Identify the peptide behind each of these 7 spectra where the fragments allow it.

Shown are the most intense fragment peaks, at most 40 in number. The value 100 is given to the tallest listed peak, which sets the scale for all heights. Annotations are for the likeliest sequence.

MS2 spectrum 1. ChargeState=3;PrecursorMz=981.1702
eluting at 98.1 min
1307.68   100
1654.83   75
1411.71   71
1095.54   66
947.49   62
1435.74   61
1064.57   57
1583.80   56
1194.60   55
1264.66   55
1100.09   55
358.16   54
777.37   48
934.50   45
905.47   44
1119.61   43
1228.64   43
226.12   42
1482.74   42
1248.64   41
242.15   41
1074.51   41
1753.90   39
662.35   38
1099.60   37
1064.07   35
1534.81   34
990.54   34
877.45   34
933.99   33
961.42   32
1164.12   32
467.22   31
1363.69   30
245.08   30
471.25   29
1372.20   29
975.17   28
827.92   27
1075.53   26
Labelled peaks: 662.35 = y5 | 777.37 = y6 +D | 905.47 = y7 +K | 1119.61 = y9 +TL | 1248.64 = y10 +E | 1411.71 = y11 +Y | 1482.74 = y12 +A | 1583.80 = y13 +T | 1654.83 = y14 +A | 827.92 = y14++ | 1753.90 = y15 +V | 877.45 = y15++ | 933.99 = y16++ +L | 990.54 = y17++ +L | 1064.07 = y18++ +F | 1099.60 = y19++ +A | 1164.12 = y20++ +E | 1228.64 = y21++ +E | 1307.68 = y23++ +SA | 961.42 = b9 | 1074.51 = b10 +L | 467.22 = b5-H2O | 226.12 = internal PQ | 245.08 = internal DE | 934.50 = y16++ isotope | 1064.57 = y18++ isotope
Sequences that fit:
1. TPQSAEEAFLLVATAYETLKDEETRK selected as M+1 | 99%
Mods: none
Share of listed intensity explained: 65%
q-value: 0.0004

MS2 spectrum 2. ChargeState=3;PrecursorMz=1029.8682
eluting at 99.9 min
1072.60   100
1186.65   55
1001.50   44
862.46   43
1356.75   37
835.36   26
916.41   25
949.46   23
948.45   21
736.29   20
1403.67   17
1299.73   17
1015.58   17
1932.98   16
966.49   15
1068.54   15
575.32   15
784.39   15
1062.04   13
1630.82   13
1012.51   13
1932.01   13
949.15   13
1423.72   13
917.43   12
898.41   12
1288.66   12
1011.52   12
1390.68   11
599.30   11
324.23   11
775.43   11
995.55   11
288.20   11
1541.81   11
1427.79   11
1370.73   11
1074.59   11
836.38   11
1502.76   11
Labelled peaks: 288.20 = y2 +LR | 575.32 = y4 +TE[Carbamidomethyl] | 775.43 = y6 +TV | 862.46 = y7 +S | 1072.60 = y9 +PI | 1186.65 = y10 +N | 1299.73 = y11 +L | 1356.75 = y12 +G | 1427.79 = y13 +A | 1541.81 = y14 +N | 736.29 = b7 | 835.36 = b8 +V | 948.45 = b9 +I | 1062.04 = y20-NH3++ | 599.30 = internal PSTLAE
Sequences that fit:
1. AFADAMEVIPSTLAENAGLNPISTVTE[Carbamidomethyl]LR | 40%
2. something else | 60%

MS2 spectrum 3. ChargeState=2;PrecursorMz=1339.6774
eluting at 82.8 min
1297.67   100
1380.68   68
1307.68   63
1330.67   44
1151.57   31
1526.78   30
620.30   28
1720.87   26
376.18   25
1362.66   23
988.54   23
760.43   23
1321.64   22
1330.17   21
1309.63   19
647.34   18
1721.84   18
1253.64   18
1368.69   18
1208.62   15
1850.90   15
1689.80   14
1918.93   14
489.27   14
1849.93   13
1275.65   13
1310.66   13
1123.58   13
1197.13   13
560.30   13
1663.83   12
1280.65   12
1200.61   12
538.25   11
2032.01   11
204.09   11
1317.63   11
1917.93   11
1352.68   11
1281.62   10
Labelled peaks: 376.18 = y3 +NDK | 489.27 = y4 +I | 560.30 = y5 +A | 647.34 = y6 +S | 760.43 = y7 +L | 988.54 = y9 +LD | 1200.61 = y11 +PD | 1297.67 = y12 +P | 1368.69 = y13 +A | 1526.78 = y15 +GT | 1663.83 = y16 +H | 1720.87 = y17 +G | 1849.93 = y18 +E | 1310.66 = y25++ | 1151.57 = b11 | 1309.63 = b13 +GT | 1380.68 = b14 +A | 1689.80 = b17 +PPD | 1917.93 = b19 +LD | 1208.62 = b24++ | 1280.65 = y12-NH3 | 1123.58 = y22-H2O++ | 1362.66 = b14-H2O | 1352.68 = a14 | 1330.17 = p-H2O++ | 1330.67 = p-NH3++ | 538.25 = internal PPDLD | 1918.93 = b19 isotope
Sequences that fit:
1. GDLQSTLLEGHGTAPPDLDLSAINDK selected as M+1 | 99%
Mods: none
Share of listed intensity explained: 73%
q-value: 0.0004

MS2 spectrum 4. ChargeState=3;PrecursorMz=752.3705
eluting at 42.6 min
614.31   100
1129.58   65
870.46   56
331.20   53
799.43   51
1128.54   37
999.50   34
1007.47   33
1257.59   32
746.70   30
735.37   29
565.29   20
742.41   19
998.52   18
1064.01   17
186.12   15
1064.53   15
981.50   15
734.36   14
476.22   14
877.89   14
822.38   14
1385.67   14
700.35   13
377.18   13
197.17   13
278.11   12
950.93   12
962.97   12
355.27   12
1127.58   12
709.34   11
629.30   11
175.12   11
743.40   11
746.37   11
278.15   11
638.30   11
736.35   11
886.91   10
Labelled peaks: -
Sequences that fit: none found

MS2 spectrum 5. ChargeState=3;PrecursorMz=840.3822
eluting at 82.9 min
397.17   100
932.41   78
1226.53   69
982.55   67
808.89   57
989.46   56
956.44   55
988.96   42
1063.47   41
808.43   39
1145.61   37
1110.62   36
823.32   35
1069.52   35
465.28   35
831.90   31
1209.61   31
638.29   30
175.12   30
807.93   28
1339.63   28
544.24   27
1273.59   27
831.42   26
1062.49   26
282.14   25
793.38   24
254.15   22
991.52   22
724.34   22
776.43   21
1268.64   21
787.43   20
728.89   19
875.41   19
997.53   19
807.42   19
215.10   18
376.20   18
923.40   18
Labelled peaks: -
Sequences that fit: no confident match

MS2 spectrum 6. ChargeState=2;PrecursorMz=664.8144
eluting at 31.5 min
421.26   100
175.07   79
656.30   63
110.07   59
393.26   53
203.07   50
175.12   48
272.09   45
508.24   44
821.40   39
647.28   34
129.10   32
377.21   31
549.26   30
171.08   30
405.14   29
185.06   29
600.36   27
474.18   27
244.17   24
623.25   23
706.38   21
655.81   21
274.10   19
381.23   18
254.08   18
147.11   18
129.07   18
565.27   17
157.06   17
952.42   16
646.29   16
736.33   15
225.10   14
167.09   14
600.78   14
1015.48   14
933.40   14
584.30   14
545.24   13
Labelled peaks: 175.12 = y1 +R | 377.21 = y3 +TT | 821.40 = y7 | 1015.48 = y8 +H[Carbamidomethyl] | 508.24 = y8++ | 565.27 = y9++ +N | 600.78 = y10++ +A | 129.07 = b2 +GA | 623.25 = b6 | 952.42 = b9 +LTD | 655.81 = p-H2O++ | 656.30 = p-NH3++ | 110.07 = imm H
Sequences that fit:
1. GAANH[Carbamidomethyl]DLTDTTR | 75%
2. something else | 25%

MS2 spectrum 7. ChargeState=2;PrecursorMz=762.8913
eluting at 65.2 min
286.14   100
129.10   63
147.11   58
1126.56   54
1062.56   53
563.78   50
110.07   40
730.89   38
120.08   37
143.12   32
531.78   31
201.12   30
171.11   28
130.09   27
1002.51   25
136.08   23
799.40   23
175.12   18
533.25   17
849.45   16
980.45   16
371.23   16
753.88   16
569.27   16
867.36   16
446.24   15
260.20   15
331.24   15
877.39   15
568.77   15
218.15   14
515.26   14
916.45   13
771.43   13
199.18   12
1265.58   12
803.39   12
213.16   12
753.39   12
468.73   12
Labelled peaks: 147.11 = y1 +K | 260.20 = y2 +L | 331.24 = y3 +A | 515.26 = y8++ | 1126.56 = y9 +P | 563.78 = y9++ | 171.11 = b2 +AV | 286.14 = b3 +D | 533.25 = b9++ | 1265.58 = b11 +EA | 129.10 = y1-H2O | 130.09 = y1-NH3 | 771.43 = y7-CH4SO | 1062.56 = y9-CH4SO | 531.78 = y9-CH4SO++ | 143.12 = a2 | 730.89 = p-CH4SO++ | 753.88 = p-H2O++ | 110.07 = imm H
Sequences that fit:
1. AVDIPH[Carbamidomethyl]M[Oxidation]DIEALK | 40%
2. AVDIPHM[Oxidation]DIE[Carbamidomethyl]ALK | 25%
3. AVDIPHM[Oxidation]D[Carbamidomethyl]IEALK | 10%
4. something else | 25%
The doubt is over which residue is modified.

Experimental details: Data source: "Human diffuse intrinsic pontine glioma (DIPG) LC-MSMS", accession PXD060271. The sample was prepared from Homo sapiens. The study examines how H3.3K27M oncohistones drive CREB5/ID1 expression to sustain stem-like states in diffuse intrinsic pontine glioma (DIPG) cells, and how CREB5 works with the chromatin remodeler BRG1. This dataset is an anti-Flag immunoprecipitation mass spectrometry experiment in DIPG cells, comparing a Flag-tagged bait with an empty vector control. Recorded for this sample: material: cells; extract: anti-Flag immunoprecipitation. The protein sample was treated with trypsin for digestion. Recorded with HCD fragmentation (instrument: Q Exactive HF).